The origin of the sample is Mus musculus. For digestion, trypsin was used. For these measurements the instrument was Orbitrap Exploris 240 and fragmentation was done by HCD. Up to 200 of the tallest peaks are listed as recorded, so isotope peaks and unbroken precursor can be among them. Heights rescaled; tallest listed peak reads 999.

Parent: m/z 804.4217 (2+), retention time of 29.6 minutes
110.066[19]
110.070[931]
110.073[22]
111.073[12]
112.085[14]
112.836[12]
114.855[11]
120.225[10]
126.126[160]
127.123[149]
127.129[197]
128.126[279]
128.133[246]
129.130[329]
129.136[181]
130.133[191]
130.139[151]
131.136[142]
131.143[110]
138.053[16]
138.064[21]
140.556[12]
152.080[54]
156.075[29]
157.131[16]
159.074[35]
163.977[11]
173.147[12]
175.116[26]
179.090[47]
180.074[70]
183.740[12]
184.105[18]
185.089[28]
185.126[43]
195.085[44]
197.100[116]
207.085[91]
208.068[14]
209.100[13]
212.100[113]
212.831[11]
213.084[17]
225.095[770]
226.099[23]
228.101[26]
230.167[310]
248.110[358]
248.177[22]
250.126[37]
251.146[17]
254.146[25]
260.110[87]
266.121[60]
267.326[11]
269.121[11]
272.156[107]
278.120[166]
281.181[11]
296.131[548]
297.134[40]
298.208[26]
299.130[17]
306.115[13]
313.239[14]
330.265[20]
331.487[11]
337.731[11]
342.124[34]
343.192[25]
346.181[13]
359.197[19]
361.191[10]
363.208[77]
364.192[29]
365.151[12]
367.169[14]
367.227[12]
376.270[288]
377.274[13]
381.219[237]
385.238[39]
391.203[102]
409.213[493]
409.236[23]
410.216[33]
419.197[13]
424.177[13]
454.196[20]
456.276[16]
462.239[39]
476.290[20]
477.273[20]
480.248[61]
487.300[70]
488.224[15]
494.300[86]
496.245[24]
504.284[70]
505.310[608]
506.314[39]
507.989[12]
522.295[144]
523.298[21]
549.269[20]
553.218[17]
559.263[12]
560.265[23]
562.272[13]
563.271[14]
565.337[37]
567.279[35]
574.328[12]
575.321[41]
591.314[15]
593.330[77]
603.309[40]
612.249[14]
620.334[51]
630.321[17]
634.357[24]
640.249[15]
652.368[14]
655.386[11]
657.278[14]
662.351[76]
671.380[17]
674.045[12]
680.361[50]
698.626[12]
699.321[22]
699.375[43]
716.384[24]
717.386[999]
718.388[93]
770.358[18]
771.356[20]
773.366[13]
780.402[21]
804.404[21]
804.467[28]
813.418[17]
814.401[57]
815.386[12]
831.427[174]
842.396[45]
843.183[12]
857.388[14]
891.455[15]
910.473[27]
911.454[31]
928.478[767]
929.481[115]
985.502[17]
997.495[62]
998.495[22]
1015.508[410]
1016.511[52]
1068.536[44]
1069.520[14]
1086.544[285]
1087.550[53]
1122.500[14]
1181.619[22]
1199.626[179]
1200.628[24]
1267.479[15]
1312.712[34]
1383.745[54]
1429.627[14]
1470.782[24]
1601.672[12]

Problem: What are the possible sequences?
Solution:
1) HSAILASPNPDEK(tmt) (prob. 99%)

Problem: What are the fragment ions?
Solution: 717.386: y4 | 110.070: imm. H | 225.095: b2 | 928.478: y6 | 505.310: y2 | 296.131: b3 | 409.213: b4 | 1015.508: y7 | 129.130: tag reporter | 230.167: whole tag | 376.270: y1 | 1086.544: y8 | 128.126: tag reporter | 128.133: tag reporter | 381.219: a4 | 127.129: tag reporter | 130.133: tag reporter | 129.136: tag reporter | 1199.626: y9 | 831.427: y5 | 278.120: b3-H2O | 126.126: tag reporter | 130.139: tag reporter | 127.123: tag reporter | 522.295: b5 | 131.136: tag reporter | 197.100: a2 | 929.481: y6 isotope | 212.100: internal PN | 131.143: tag reporter | 272.156: internal SAI | 391.203: b4-H2O | 718.388: y4 isotope | 207.085: b2-H2O | 494.300: a5 | 593.330: b6 | 662.351: b7-H2O | 487.300: y2-H2O | 504.284: b5-H2O | 997.495: y7-H2O | 814.401: y5-NH3 | 1383.745: y11 | 1087.550: y8 isotope | 1016.511: y7 isotope | 620.334: y3 | 680.361: b7 | 1068.536: y8-H2O | 699.375: y4-H2O | 185.126: internal AI | 575.321: b6-H2O | 603.309: y3-NH3 | 297.134: b3 isotope | 385.238: internal SAIL | 506.314: y2 isotope | 565.337: a6 | 159.074: internal SA | 342.124: internal PDE | 1312.712: y10 | 410.216: b4 isotope | 911.454: y6-NH3 | 185.089: internal SP | 910.473: y6-H2O | 298.208: internal AIL | 254.146: internal SAI-H2O | 1200.628: y9 isotope | 1470.782: y12 | 226.099: b2 isotope | 1181.619: y9-H2O | 998.495: y7-H2O isotope | 523.298: b5 isotope | 184.105: internal PN-CO | 299.130: internal SPN | 813.418: y5-H2O | 553.218: internal PNPDE | 213.084: internal PD | 157.131: internal AI-CO | 591.314: y9-H2O++ | 891.455: b9 | 1069.520: y8-NH3 | 652.368: a7 | 424.177: internal PNPD | 377.274: y1 isotope | 111.073: imm. H isotope

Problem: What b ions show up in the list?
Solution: b2, b3, b4, b5, b6, b7 and b9.

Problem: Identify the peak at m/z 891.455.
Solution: The peak at m/z 891.455 belongs to b9, i.e. the first 9 residues (HSAILASPN), charge 1+.

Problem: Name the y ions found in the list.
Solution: y1, y2, y3, y4, y5, y6, y7, y8, y9, y10, y11 and y12.

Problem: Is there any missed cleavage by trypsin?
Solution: No, none.